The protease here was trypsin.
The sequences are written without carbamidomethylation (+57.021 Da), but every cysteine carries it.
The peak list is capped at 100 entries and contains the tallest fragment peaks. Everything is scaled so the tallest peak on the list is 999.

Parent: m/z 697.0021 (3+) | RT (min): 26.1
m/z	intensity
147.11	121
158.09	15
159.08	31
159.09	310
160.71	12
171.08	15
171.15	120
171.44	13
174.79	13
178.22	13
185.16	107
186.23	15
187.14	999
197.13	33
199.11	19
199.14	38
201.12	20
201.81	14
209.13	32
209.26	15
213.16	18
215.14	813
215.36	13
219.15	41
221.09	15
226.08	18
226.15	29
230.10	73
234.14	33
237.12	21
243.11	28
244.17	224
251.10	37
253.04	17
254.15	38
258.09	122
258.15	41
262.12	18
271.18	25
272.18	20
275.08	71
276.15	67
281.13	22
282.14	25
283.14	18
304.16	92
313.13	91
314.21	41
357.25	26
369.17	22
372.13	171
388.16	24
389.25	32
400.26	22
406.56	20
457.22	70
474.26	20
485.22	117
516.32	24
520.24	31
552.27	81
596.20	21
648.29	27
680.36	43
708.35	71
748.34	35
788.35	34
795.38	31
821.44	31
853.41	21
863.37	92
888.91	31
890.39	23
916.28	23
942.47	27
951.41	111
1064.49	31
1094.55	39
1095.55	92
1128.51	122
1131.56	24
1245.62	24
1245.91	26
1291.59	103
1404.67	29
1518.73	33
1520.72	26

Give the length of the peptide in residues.
17 residues in total.

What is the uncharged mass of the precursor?
M = (m/z − 1.00728) × 3 = 2087.984 Da.

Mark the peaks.
ion	m/z
y1 +K	147.11
y2 +E	276.15
y4 +FE	552.27
y5 +K	680.36
y6 +D	795.38
y7 +F	942.47
y9 +GE	1128.51
y10 +Y	1291.59
y11 +L	1404.67
y12 +N	1518.73
b2 +TL	215.14
b3 +V	314.21
y2-18	258.15
y3-17	388.16
b2-18	197.13
b13-17	1520.72
a2	187.14
int. LV-28	185.16
int. LV	213.16
int. YG	221.09
int. PC-28	230.10
int. PC	258.09
int. CN	275.08
int. PCN	372.13
int. PCNL	485.22
int. EFDK	520.24
int. PCNLY	648.29

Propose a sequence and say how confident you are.
TLVPCNLYGEFDKFEEK, very strong

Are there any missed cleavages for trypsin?
Cleavage was missed after K13, for a total of 1.

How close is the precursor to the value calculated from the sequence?
Taking 697.0031 as the calculated m/z, the error equals -1.4 ppm.

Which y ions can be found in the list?
y1, y2, y4, y5, y6, y7, y9, y10, y11 and y12.